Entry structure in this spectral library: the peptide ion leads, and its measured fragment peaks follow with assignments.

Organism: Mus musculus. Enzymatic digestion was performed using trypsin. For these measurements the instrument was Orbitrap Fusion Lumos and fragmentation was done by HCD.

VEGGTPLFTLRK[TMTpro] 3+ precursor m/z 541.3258
1367.776 | 7
1366.773 | 4
1365.769 | 4
1362.757 | 3
1350.760 | 2
1238.734 | 24
1237.728 | 14
1236.726 | 12
1235.724 | 8
1233.713 | 10
1221.711 | 4
1219.706 | 2
1178.763 | 3 (y7)
1164.689 | 3
1023.643 | 8
1022.637 | 4
1021.634 | 4
1020.634 | 3
1018.620 | 3
968.621 | 3 (y5)
961.547 | 5
951.596 | 4 (y5-NH3)
943.539 | 2
821.555 | 2 (y4)
804.527 | 5 (y4-NH3)
794.459 | 4
761.950 | 33 (y11++)
752.945 | 10 (y11-H2O++)
746.457 | 2
703.479 | 2 (y3-NH3)
697.429 | 100 (y10++)
696.929 | 4
691.411 | 6
688.424 | 9 (y10-H2O++)
679.434 | 3
675.416 | 4
668.918 | 9 (y9++)
640.407 | 5 (y8++)
589.883 | 56 (y7++)
581.370 | 5 (y7-NH3++)
578.326 | 4
564.404 | 3
484.815 | 8 (y5++)
451.320 | 12 (y1)
440.278 | 2
411.280 | 3 (y4++)
393.591 | 4
392.246 | 2
388.289 | 3
327.130 | 5
309.120 | 3
305.215 | 5 (whole tag)
286.139 | 2 (b3)
230.170 | 5
229.118 | 23 (b2)
216.098 | 2 (int GGT)
211.144 | 3 (int PL)
201.123 | 60 (a2)
198.087 | 3 (int GGT-H2O)
183.149 | 5 (int PL-CO)
183.113 | 5
169.061 | 2
110.071 | 6
102.055 | 9 (immonium E)
ID confidence: 98%

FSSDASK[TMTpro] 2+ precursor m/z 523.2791
898.482 | 9 (y6)
880.470 | 3 (y6-H2O)
811.449 | 29 (y5)
793.439 | 4 (y5-H2O)
724.417 | 23 (y4)
706.407 | 2 (y4-H2O)
609.390 | 45 (y3)
591.381 | 4 (y3-H2O)
548.337 | 1
538.353 | 100 (y2)
537.351 | 2
520.342 | 3 (y2-H2O)
480.210 | 2
463.182 | 3
451.320 | 58 (y1)
437.167 | 5 (b4)
419.996 | 2
419.156 | 2 (b4-H2O)
397.223 | 2 (y5-H2O++)
392.144 | 2
388.288 | 5
388.217 | 2
361.136 | 6 (int SSDA)
353.707 | 3 (y4-H2O++)
343.125 | 4
333.141 | 2
325.114 | 2
315.131 | 2
305.215 | 6 (whole tag)
304.129 | 9 (b3-H2O)
301.059 | 2
297.119 | 1
296.193 | 2
290.099 | 13 (int SSD)
286.119 | 3
274.104 | 9 (int SDA)
272.088 | 9 (int SSD-H2O)
269.680 | 4
261.124 | 3
260.674 | 2
256.093 | 7 (int SDA-H2O)
254.077 | 2
238.083 | 2
237.124 | 2
235.108 | 20 (b2)
233.129 | 2
230.171 | 7
228.098 | 2
217.097 | 20 (b2-H2O)
207.113 | 41 (a2)
203.066 | 16 (int SD)
189.102 | 4
187.071 | 4 (int DA)
185.056 | 1 (int SD-H2O)
178.265 | 2
175.072 | 8 (int SS)
162.091 | 12
162.014 | 2
159.092 | 2
159.077 | 6 (int AS)
157.061 | 8 (int SS-H2O)
147.077 | 3 (int SS-CO)
120.081 | 61 (immonium F)
110.071 | 1
ID confidence: 99%

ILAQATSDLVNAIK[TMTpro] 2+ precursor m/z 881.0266
1412.773 | 7
1335.782 | 11 (y10)
1264.745 | 10 (y9)
1163.696 | 18 (y8)
1076.665 | 8 (y7)
1074.927 | 5
1074.601 | 6
1020.577 | 8
1020.240 | 10
1001.566 | 4
961.642 | 18 (y6)
954.465 | 4
900.513 | 5
859.516 | 5
848.555 | 29 (y5)
800.417 | 8 (b8)
782.405 | 5 (b8-H2O)
749.485 | 67 (y4)
732.460 | 8 (y4-NH3)
687.331 | 7
677.420 | 4
669.320 | 6
635.441 | 41 (y3)
599.269 | 4
569.295 | 6
564.404 | 53 (y2)
556.239 | 4
497.309 | 9 (b5)
485.201 | 6
470.225 | 4
468.175 | 4
451.357 | 5
451.320 | 100 (y1)
426.272 | 5 (b4)
418.299 | 6
412.220 | 4
409.243 | 4 (b4-NH3)
398.239 | 4 (int LVNA)
388.288 | 11
384.226 | 16 (int LAQA)
361.221 | 4
323.224 | 6
315.239 | 6
313.187 | 20 (int LAQ)
305.214 | 14 (whole tag)
298.213 | 14 (b3)
283.139 | 4
271.141 | 13 (int AQA)
268.166 | 4
230.171 | 15
227.175 | 33 (b2)
210.024 | 4
200.103 | 19 (int AQ)
199.181 | 25 (a2)
185.128 | 7 (int LA)
178.268 | 6
178.258 | 45
175.119 | 9
171.113 | 8
158.964 | 7
136.076 | 18
120.081 | 6
110.071 | 8
102.055 | 4
ID confidence: 99%